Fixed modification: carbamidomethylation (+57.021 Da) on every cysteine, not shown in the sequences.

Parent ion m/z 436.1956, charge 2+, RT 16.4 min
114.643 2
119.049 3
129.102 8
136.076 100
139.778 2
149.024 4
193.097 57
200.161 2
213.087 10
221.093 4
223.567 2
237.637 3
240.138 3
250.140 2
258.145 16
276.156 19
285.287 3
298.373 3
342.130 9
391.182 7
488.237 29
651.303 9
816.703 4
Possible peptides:
#1 GYYPDEK (confidence 0.80)
Precursor neutral mass: 870.377 Da
Fragment matches:
y2+	276.156
y3+	391.182
y4+	488.237
y5+	651.303
b2+	221.093
y1-H2O+	129.102
y2-H2O+	258.145
a2+	193.097
internal-PD	213.087
internal-PDE	342.130
imm(Y)	136.076

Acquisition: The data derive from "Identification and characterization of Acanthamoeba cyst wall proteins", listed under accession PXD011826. The sample under study is from Acanthamoeba castellanii str. Neff. Proteomic identification of cyst wall proteins of Acanthamoeba castellanii from purified mature cyst walls. Biological replicates were digested in solution or in gel with trypsin or chymotrypsin and analysed by LC-MS/MS to identify lectin families. Sample conditions: strain: Neff; material: purified mature cyst walls. Peptides were generated by digestion with trypsin.